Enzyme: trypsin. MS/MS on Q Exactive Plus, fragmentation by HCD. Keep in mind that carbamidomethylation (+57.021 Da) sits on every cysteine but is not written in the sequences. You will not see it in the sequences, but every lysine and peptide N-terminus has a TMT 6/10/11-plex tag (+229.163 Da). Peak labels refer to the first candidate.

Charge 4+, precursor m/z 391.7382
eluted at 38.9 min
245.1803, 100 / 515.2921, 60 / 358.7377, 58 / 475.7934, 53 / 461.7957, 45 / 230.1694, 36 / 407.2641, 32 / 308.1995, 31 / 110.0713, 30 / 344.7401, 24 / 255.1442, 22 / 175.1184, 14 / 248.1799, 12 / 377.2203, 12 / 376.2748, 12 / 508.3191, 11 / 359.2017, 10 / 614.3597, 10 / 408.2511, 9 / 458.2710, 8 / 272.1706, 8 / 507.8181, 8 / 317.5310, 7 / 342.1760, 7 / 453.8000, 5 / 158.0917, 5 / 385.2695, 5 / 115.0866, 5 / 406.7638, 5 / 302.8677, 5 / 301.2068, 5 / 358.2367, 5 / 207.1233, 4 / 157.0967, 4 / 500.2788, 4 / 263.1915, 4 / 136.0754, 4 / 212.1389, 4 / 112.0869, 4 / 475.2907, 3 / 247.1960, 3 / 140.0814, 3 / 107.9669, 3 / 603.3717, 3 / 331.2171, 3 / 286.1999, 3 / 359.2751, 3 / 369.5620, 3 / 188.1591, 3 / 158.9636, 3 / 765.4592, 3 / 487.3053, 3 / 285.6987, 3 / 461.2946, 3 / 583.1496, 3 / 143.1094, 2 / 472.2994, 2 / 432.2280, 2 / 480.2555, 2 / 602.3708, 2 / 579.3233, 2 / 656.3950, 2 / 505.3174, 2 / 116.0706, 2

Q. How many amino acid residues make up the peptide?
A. Length: 10 residues.

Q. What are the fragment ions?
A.
  175.1184 y1
  272.1706 y2
  359.2017 y3
  458.2710 y4
  515.2921 y5
  614.3597 y6
  358.7377 b2^2
  407.2641 b3^2
  475.7934 b4^2
  317.5310 b4^3
  369.5620 b6^3
  603.3717 b7^2
  158.0917 y1-17
  255.1442 y2-17
  342.1760 y3-17
  331.2171 a1
  157.0967 int. VG
  110.0713 imm(H)
  112.0869 imm(R-17)
  230.1694 tag ion

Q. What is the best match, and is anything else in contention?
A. EKPHVGVSPR [99%]

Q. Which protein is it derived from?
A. Lysine-specific demethylase 9 (Rsbn1, Q80T69), residues 73 to 82.

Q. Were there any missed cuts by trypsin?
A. Missed sites: 0.

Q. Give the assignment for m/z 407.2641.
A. That's b3^2 at m/z 407.2641, in other words the first 3 residues (EKP), charge 2+.